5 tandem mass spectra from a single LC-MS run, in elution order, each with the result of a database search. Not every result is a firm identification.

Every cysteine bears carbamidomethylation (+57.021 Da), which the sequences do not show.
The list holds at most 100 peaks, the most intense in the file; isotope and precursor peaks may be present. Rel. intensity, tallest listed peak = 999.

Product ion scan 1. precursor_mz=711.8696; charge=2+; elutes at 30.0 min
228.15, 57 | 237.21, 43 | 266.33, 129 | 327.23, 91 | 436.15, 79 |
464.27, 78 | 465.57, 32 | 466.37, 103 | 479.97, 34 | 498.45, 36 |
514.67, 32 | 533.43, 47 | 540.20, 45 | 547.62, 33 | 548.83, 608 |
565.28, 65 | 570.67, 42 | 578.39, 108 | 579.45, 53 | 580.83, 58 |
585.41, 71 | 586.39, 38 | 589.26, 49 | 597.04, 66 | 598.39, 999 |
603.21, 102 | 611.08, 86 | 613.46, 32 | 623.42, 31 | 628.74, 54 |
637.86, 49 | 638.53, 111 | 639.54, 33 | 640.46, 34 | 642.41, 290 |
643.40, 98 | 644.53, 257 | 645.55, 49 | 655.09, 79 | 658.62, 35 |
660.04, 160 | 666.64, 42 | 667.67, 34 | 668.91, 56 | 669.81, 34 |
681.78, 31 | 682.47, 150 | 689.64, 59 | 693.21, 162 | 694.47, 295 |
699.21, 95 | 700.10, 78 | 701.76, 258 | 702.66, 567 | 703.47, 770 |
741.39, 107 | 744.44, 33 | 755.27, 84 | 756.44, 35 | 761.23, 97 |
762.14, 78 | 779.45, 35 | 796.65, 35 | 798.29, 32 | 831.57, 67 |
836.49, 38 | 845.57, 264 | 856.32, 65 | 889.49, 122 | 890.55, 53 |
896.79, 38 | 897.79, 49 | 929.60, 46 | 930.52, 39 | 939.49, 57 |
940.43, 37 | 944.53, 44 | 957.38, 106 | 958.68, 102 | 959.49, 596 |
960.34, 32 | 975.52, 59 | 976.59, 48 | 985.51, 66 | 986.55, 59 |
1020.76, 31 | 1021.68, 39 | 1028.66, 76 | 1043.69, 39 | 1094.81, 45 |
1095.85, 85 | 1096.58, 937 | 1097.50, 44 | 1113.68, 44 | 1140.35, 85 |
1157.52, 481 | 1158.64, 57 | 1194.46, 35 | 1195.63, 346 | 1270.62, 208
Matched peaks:
266.33 y2 +IK(+6)
466.37 y4 +AE
682.47 y6 +SE
845.57 y7 +Y
959.49 y8 +N
1096.58 y9 +H
548.83 y9^2+
1195.63 y10 +V
598.39 y10^2+
228.15 b2 +NI
327.23 b3 +V
464.27 b4 +H
741.39 b6 +NY
957.38 b8 +SE
1028.66 b9 +A
1157.52 b10 +E
1270.62 b11 +I
939.49 b8-H2O
578.39 b5 or y5-NH3
702.66 parent-H2O^2+
960.34 y8 iso1
1097.50 y9 iso1
1158.64 b10 iso1
Candidate: NIVHNYSEAEIK(+6)
Probability correct: 99%
Lower-ranked matches: n/a
Modifications: a heavy SILAC label on K12
Chemical formula: C56[13C]6H97N17O21
Explained intensity: 51%
Backbone bonds with an ion: 9 of 11
Stretches of unproven order: N1-I2, S7-E8

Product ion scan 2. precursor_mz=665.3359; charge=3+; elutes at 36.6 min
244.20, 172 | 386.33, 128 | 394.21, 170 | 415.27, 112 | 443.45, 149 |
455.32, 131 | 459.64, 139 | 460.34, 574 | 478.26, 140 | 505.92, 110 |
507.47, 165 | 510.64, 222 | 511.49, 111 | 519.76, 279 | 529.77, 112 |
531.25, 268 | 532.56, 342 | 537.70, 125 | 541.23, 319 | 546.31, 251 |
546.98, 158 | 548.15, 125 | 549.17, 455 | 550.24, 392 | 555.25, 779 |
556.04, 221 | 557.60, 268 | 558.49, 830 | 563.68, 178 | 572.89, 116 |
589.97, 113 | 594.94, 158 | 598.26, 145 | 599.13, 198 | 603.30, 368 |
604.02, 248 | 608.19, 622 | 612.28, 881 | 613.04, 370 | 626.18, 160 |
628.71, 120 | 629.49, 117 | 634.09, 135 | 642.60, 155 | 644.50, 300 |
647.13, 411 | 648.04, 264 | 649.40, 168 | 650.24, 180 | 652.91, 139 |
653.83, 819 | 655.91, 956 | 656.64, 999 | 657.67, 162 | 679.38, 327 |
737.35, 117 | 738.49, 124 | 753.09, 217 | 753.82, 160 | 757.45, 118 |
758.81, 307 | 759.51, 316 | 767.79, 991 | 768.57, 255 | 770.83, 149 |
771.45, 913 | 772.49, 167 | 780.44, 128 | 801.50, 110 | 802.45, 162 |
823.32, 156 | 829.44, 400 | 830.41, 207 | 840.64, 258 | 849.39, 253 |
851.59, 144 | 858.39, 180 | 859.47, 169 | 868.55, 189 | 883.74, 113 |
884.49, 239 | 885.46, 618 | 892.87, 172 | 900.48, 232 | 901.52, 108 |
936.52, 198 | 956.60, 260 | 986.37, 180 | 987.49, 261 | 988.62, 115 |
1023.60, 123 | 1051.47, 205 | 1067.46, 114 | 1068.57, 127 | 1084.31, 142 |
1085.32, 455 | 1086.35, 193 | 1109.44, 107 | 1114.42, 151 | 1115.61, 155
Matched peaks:
460.34 y4
771.45 y7 +PTI
885.46 y8 +N
956.60 y9 +A
608.19 y11^2+ +EE
679.38 b7
780.44 b8 +T
455.32 b9^2+ +E
519.76 b10^2+ +E
1109.44 b11 +A
555.25 b11^2+
612.28 b12^2+ +N
767.79 b15^2+ +PTI
849.39 b16^2+ +Y
603.30 b12-H2O^2+
772.49 y7 iso1
Candidate: AHSVNGITEEANPTIYSGK(+6)
Probability correct: 99%
Lower-ranked matches: n/a
Modifications: a heavy SILAC label on K19
Chemical formula: C79[13C]6H134N24O31
Explained intensity: 28%
Backbone bonds with an ion: 8 of 18
Protein's organism: Mus musculus
Stretches of unproven order: A1-I7, P13-I15, S17-K19

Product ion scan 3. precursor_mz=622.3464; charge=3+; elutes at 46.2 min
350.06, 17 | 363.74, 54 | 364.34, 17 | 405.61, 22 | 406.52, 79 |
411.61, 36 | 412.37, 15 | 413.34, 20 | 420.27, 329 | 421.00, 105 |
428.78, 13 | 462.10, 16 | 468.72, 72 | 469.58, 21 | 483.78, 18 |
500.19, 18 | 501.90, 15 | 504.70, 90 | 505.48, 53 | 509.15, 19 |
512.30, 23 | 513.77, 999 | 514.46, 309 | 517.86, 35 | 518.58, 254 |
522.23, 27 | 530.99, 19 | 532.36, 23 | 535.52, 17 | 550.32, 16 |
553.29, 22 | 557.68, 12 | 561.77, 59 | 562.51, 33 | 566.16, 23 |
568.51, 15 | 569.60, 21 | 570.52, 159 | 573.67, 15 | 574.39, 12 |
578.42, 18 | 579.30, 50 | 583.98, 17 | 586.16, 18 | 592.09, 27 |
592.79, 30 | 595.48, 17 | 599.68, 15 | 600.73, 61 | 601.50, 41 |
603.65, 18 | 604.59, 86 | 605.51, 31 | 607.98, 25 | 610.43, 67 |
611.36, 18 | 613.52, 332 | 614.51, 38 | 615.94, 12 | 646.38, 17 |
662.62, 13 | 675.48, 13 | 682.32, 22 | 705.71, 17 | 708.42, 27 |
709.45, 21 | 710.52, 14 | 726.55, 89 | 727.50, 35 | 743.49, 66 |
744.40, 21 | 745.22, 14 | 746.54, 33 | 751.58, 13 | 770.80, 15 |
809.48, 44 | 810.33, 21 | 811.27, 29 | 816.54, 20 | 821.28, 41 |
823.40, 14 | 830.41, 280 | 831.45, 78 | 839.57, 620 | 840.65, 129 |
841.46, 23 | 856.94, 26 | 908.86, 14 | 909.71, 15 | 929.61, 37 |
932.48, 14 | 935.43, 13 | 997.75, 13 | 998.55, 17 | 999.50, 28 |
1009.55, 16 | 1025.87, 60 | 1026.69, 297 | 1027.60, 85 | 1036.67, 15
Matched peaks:
413.34 y3 +MEK(+6)
830.41 y7
929.61 y8 +V
1026.69 y9 +P
513.77 y9^2+
570.52 y10^2+ +I
809.48 y14^2+
613.52 b5
726.55 b6 +L
839.57 b7 +I
420.27 b7^2+
518.58 b9^2+ +PV
614.51 b5 iso1
727.50 b6 iso1
831.45 y7 iso1
840.65 b7 iso1
1027.60 y9 iso1
Candidate: LK(+6)DHLLIPVSNSEMEK(+6)
Probability correct: 99%
Lower-ranked matches: n/a
Modifications: a heavy SILAC label on K2 and a heavy SILAC label on K16
Chemical formula: C69[13C]12H137N21O26S
Explained intensity: 60%
Backbone bonds with an ion: 7 of 15
Protein's organism: Mus musculus
Stretches of unproven order: L1-K2, D3-L5, S10-E13, M14-K16

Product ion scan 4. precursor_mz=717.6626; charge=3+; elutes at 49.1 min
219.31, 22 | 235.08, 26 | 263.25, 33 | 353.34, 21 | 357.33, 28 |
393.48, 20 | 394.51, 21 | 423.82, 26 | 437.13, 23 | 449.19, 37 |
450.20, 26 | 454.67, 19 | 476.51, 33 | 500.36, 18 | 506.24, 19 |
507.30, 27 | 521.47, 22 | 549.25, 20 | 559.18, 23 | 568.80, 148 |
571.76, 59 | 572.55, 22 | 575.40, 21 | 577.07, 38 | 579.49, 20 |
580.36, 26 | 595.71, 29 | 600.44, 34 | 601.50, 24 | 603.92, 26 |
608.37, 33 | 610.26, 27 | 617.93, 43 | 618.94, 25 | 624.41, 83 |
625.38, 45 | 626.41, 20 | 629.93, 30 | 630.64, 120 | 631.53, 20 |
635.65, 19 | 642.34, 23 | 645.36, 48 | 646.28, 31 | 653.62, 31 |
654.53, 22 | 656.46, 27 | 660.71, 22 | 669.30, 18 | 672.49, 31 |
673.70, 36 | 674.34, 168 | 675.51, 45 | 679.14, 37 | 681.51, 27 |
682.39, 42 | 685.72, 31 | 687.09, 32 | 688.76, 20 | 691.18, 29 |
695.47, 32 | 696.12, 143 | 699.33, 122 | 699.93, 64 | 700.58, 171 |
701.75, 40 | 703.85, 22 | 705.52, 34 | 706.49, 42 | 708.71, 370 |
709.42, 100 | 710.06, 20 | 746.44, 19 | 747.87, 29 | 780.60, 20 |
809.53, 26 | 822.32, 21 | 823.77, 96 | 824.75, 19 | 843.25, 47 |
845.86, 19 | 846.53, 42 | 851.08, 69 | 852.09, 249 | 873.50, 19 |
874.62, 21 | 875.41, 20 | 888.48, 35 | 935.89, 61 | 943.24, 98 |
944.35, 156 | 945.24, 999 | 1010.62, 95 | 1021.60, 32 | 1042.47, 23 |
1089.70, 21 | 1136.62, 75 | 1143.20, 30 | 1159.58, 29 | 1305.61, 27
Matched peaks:
846.53 y8
823.77 y15^2+
852.09 y16^2+ +G
945.24 y17^2+ +W
630.64 y17^3+
1010.62 y18^2+ +M
449.19 b3 +MMW
506.24 b4 +G
1305.61 b11
624.41 y17-H2O^3+
235.08 a2
Candidate: MMWGSDPYHAEPQQAATPK(+6)
Probability correct: 55%
Lower-ranked matches: n/a

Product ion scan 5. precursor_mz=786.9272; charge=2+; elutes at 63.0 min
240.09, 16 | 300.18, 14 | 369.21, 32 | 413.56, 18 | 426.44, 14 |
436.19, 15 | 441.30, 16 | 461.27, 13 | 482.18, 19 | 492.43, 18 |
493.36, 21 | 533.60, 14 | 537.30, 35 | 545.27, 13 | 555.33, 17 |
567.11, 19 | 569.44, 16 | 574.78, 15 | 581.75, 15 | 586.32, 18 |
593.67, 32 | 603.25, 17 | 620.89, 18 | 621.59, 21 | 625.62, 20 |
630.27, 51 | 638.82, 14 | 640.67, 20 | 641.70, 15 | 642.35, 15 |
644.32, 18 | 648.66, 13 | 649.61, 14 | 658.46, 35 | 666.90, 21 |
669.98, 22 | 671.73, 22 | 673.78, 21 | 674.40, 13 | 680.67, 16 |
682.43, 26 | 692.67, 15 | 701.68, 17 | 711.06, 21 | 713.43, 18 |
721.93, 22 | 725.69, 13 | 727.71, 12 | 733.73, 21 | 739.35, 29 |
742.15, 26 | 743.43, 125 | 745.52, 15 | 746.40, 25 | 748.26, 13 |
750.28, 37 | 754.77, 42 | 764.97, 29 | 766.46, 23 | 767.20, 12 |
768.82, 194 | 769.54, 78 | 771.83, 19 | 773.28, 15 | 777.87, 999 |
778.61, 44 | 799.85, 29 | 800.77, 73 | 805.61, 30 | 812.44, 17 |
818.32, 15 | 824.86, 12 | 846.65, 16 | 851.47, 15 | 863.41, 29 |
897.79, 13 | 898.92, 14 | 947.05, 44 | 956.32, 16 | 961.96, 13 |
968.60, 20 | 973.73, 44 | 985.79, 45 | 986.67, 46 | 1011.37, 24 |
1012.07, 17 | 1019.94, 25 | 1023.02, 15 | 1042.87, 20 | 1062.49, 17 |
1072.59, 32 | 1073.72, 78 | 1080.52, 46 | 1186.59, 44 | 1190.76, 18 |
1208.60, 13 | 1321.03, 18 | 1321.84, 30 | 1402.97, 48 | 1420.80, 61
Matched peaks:
493.36 y4
743.43 y6 +LH
800.77 y7 +G
986.67 y8 +W
1073.72 y9 +S
658.46 y11^2+ +EL
1080.52 b9
1321.84 b11 +QI
1420.80 b12 +V
968.60 y8-H2O
369.21 b3-H2O
777.87 parent-H2O^2+
Candidate: EQELSWGLHQIVK(+6)
Probability correct: 99%
Lower-ranked matches: n/a
Modifications: a heavy SILAC label on K13
Chemical formula: C65[13C]6H111N19O21
Explained intensity: 43%
Backbone bonds with an ion: 8 of 12
Protein's organism: Mus musculus
Stretches of unproven order: E1-Q2, E3-L4, L8-H9, Q10-I11

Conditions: Sample from Mus musculus. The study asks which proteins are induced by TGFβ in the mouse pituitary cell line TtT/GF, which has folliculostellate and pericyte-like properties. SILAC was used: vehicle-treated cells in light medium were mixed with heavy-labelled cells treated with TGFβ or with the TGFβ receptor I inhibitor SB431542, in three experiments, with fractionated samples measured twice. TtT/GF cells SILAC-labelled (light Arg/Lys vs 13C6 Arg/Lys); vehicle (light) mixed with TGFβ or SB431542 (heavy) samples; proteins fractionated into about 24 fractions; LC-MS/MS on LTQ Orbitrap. Sample details: strain: TtT/GF; material: cultured cells; silac mix: vehicle (light) and SB431542 TGFβ receptor I inhibitor (heavy); fraction: fraction 9. Protease: trypsin. Instrument | LTQ Orbitrap. Fragment tolerance: 0.5 m/z.